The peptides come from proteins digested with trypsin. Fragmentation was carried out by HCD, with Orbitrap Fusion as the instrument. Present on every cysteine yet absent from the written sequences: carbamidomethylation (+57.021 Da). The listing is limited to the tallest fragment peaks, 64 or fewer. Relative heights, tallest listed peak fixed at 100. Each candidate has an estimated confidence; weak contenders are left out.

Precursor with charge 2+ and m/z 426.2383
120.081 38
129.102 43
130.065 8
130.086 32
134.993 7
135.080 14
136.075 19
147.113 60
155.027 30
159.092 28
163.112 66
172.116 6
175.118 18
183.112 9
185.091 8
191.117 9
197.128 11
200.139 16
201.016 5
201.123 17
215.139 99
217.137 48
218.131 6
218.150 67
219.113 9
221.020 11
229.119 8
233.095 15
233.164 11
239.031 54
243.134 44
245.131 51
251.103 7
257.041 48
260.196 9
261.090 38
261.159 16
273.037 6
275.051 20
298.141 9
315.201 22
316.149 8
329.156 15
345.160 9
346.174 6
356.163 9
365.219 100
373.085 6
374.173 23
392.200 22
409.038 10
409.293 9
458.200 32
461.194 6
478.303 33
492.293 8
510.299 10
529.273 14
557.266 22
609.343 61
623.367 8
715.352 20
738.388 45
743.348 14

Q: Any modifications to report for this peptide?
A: Negative.

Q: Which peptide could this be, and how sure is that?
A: LEMIFAK (very high)

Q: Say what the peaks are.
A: 147.113 = y1+; 218.150 = y2+; 365.219 = y3+; 478.303 = y4+; 609.343 = y5+; 738.388 = y6+; 243.134 = b2+; 374.173 = b3+; 129.102 = y1-H2O+; 130.086 = y1-NH3+; 200.139 = y2-H2O+; 201.123 = y2-NH3+; 356.163 = b3-H2O+; 215.139 = a2+; 191.117 = int FA-CO; 217.137 = int MI-CO; 219.113 = int FA; 233.095 = int EM-CO; 233.164 = int IF-CO; 245.131 = int MI; 261.090 = int EM; 261.159 = int IF; 392.200 = int MIF; 120.081 = imm. F

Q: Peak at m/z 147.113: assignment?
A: The signal at m/z 147.113 corresponds to y1+, namely the last residue (K), charge 1+.

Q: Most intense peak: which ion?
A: m/z 365.219 is assigned as y3+, that is, the last 3 residues (FAK), charge 1+.

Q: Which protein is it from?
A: Isoform 3 of CLIP-associating protein 2 (CLASP2, O75122-3), residues 216 to 222.

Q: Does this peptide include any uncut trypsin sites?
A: It has none.